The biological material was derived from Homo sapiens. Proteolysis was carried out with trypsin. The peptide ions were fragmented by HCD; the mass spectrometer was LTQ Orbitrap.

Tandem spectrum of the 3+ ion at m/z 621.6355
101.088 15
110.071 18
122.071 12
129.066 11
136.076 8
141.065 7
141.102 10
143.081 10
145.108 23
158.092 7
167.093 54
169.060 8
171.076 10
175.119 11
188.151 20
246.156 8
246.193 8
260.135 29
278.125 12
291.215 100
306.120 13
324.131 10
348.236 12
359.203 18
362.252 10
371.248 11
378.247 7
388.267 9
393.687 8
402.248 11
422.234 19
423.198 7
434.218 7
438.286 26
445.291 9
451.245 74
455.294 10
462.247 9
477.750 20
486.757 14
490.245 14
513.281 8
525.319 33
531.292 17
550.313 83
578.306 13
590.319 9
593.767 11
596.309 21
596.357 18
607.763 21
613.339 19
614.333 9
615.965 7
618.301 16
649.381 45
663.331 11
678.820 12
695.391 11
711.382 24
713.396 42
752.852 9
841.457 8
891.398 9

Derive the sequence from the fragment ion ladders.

Neutral precursor mass: 1861.885 Da, from m/z 621.6355 at charge 3+.

With water plus a proton (19.018) as the starting point, the y ladder from the C-terminus reads:
y1 291.215: +272.197 = K(+144.10)
y2 451.245: +160.030 = C(+57.02)
y3 550.313: +99.068 = V
y4 649.381: +99.068 = V
Interval from the last y ion to the full peptide (MH+): 1213.51 = an unread stretch

b series from the N-terminal end, starting value H+ (1.007):
b1 260.135: +259.128 = D with the terminal +144.10
b2 359.203: +99.068 = V
b3 490.245: +131.042 = M
b4 618.301: +128.056 = Q
b(n) 891.398: +273.097 = a gap consistent with C(+57.02) + L/I, or S + W

From b 891.398, y 649.381 and the neutral mass: 323.12 = a gap consistent with H + W

What the steps support is [+144.1021]-DVMQ[273.097 Da][323.12 Da]VVC[+57.0215]K[+144.1021]; they leave the rest open.

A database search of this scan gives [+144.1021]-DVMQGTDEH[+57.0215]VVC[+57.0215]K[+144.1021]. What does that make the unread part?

The gap of 273.097 is GTD, calculated 273.096.
The gap of 323.12 is EH[+57.0215], calculated 323.123.
The whole peptide comes to 1861.891 Da, against 1861.885 measured.

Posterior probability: 85%
Identified fragments:
m/z 110.071: H immonium
m/z 145.108: whole tag
m/z 260.135: b1
m/z 291.215: y1
m/z 306.120: int. EH[+57.0215]-H2O
m/z 324.131: int. EH[+57.0215]
m/z 359.203: b2
m/z 422.234: y5^2
m/z 423.198: int. EH[+57.0215]V
m/z 434.218: y2-NH3
m/z 451.245: y2
m/z 462.247: a3
m/z 477.750: y6-H2O^2
m/z 486.757: y6^2
m/z 490.245: b3
m/z 550.313: y3
m/z 607.763: b9^2
m/z 615.965: precursor-NH3^3
m/z 618.301: b4
m/z 649.381: y4
m/z 678.820: y10-NH3^2
m/z 752.852: y11^2
m/z 891.398: b7